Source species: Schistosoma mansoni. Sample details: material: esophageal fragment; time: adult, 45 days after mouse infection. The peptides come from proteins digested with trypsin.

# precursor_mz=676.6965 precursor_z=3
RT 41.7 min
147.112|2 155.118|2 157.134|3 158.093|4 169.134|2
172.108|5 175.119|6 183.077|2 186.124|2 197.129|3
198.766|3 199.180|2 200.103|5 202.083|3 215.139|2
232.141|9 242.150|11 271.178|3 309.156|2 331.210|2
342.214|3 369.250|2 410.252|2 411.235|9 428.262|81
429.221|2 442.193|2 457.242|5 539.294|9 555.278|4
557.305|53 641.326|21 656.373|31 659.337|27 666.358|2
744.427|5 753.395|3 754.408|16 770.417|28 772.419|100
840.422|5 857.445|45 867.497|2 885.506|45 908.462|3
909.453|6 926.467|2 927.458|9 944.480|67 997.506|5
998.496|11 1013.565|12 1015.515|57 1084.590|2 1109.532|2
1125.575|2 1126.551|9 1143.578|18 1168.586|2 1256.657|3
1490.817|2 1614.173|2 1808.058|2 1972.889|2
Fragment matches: 175.119 -> y1; 232.141 -> y2; 331.210 -> y3; 428.262 -> y4; 557.305 -> y5; 656.373 -> y6; 770.417 -> y7; 857.445 -> y8; 944.480 -> y9; 1015.515 -> y10; 1143.578 -> y11; 1256.657 -> y12; 271.178 -> b3; 342.214 -> b4; 457.242 -> b5; 659.337 -> b7; 772.419 -> b8; 885.506 -> b9; 1013.565 -> b10; 1084.590 -> b11; 158.093 -> y1-NH3; 410.252 -> y4-H2O; 411.235 -> y4-NH3; 539.294 -> y5-H2O; 753.395 -> y7-NH3; 840.422 -> y8-NH3; 926.467 -> y9-H2O; 927.458 -> y9-NH3; 997.506 -> y10-H2O; 998.496 -> y10-NH3; 1125.575 -> y11-H2O; 1126.551 -> y11-NH3; 641.326 -> b7-H2O; 754.408 -> b8-H2O; 867.497 -> b9-H2O; 744.427 -> a8; 169.134 -> PV-CO internal; 172.108 -> QA-CO internal; 197.129 -> PV internal; 200.103 -> QA internal; 202.083 -> SN internal; 215.139 -> TL internal; 242.150 -> LQ internal
Best candidate: KAAADTTLLQASSNVEPVGR
Posterior probability: 99%
PTMs: none | Mass error: +1.4 ppm | Cleavages seen: 16 of 19 | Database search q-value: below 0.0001 | Source protein: Guanine nucleotide-binding protein subunit beta (A0A3Q0KC86) | Position in protein: 22-41 | Protein's organism: Schistosoma mansoni | Neutral mass: 2027.068 Da | Residues whose order the peaks leave open: K1-A3